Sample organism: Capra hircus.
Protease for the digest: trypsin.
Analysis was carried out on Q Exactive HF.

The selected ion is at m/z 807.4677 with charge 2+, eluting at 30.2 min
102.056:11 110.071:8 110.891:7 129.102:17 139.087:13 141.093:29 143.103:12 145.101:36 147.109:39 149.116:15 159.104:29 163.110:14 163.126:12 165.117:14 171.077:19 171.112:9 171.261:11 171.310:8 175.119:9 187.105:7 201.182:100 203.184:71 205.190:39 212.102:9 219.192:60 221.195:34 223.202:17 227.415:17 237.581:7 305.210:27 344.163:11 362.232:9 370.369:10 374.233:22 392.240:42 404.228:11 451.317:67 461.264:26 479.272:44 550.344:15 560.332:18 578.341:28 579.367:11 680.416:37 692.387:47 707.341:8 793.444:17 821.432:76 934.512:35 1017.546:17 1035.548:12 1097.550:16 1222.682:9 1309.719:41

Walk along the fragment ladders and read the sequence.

In neutral form, the 2+ precursor at m/z 807.4677 has a mass of 1612.921 Da.

The y-ion series, read from the C-terminus, with a start of 19.018 (water plus a proton):
y1 451.317: +432.299 = K(+304.21)
y2 579.367: +128.050 = Q
y3 680.416: +101.049 = T
y ion 1222.682: +542.266 = a stretch that the mass alone does not identify
Beyond the last y ion, up to the whole peptide (MH+): 391.25 = S with the terminal +304.21

From a start of one proton (1.007), the b ions read from the N-terminal end:
b1 392.240: +391.233 = S with the terminal +304.21
b2 479.272: +87.032 = S
b3 578.341: +99.069 = V
b4 692.387: +114.046 = N
b5 821.432: +129.045 = E
b6 934.512: +113.080 = L/I
b7 1035.548: +101.036 = T
Step from the last b ion to MH+ less water: 560.37 = possibly K(+304.21) + Q

It matches (itraq8)-SSVNELTQK(itraq8), which is 1612.925 Da by calculation. Telling L from I takes more than these masses.

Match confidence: 99%
Fragment matches: 102.056 Imm-E, 305.210 cleaved tag, 392.240 b1, 451.317 y1, 461.264 b2-H2O, 479.272 b2, 550.344 a3, 560.332 b3-H2O, 578.341 b3, 579.367 y2, 680.416 y3, 692.387 b4, 821.432 b5, 934.512 b6, 1017.546 b7-H2O, 1035.548 b7, 1222.682 y8